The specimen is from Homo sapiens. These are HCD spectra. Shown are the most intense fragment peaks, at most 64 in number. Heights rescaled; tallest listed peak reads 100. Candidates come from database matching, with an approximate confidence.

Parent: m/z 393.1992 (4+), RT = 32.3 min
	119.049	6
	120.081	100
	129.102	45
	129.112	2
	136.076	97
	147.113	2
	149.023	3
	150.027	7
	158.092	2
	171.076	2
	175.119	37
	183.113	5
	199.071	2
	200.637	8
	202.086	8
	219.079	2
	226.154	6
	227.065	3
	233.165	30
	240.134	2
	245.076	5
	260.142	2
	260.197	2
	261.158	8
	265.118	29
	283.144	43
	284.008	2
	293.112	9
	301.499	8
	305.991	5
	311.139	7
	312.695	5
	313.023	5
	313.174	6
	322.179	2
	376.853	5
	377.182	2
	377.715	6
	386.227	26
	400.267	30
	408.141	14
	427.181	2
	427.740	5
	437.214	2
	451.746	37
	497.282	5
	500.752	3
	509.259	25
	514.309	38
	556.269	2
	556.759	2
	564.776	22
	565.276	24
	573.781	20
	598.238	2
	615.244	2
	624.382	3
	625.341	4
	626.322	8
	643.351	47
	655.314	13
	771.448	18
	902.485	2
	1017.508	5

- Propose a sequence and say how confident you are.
  * LFYEDMKENPKR 99%

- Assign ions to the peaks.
  175.119 -> y1, 400.267 -> y3, 200.637 -> y3 2+, 514.309 -> y4, 643.351 -> y5, 322.179 -> y5 2+, 771.448 -> y6, 386.227 -> y6 2+, 902.485 -> y7, 451.746 -> y7 2+, 301.499 -> y7 3+, 1017.508 -> y8, 509.259 -> y8 2+, 573.781 -> y9 2+, 655.314 -> y10 2+, 437.214 -> y10 3+, 261.158 -> b2, 158.092 -> y1-NH3, 497.282 -> y4-NH3, 625.341 -> y5-H2O, 626.322 -> y5-NH3, 313.174 -> y5-H2O 2+, 377.715 -> y6-NH3 2+, 500.752 -> y8-NH3 2+, 564.776 -> y9-H2O 2+, 233.165 -> a2, 226.154 -> internal PK, 227.065 -> internal ED-H2O, 245.076 -> internal ED, 260.142 -> internal MK, 265.118 -> internal YE-CO, 283.144 -> internal FY-CO, 293.112 -> internal YE, 311.139 -> internal FY, 408.141 -> internal YED, 120.081 -> immonium F, 129.112 -> immonium R, 136.076 -> immonium Y, 565.276 -> y9-H2O 2+ M+1

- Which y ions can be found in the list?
  y1, y3, y4, y5, y6, y7, y8, y9 and y10.

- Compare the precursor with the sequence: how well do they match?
  The deviation from the calculated m/z of 393.1987 is +1.3 ppm.

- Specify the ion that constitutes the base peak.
  That's immonium F at m/z 120.081, in other words the immonium ion of phenylalanine.